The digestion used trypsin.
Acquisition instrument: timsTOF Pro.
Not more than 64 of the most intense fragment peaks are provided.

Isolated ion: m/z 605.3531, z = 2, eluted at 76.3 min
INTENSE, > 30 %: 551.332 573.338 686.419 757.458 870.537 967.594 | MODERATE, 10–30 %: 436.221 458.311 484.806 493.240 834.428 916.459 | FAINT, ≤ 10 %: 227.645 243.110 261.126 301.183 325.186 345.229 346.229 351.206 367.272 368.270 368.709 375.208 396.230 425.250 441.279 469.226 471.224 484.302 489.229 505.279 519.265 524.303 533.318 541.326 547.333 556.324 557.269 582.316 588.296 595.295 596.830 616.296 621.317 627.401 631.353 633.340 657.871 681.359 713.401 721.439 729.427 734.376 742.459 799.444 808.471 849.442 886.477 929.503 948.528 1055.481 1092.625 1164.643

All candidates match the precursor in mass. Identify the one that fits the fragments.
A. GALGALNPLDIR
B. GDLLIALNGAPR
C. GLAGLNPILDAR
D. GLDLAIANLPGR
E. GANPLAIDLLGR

E = GANPLAIDLLGR. The b and y ion matches total 1 for A, 0 for B, 0 for C, 1 for D and 10 for E.

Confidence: 0.99
Annotation: 757.458 is y_7, 967.594 is y_9, 686.419 is y_6, 573.338 is y_5, 870.537 is y_8, 458.311 is y_4, 436.221 is b_5-NH3, 243.110 is b_3, 484.302 is y_9 2+, 734.376 is b_8-H2O, 325.186 is internal NPL, 441.279 is y_4-NH3, 345.229 is y_3, 541.326 is y_10 2+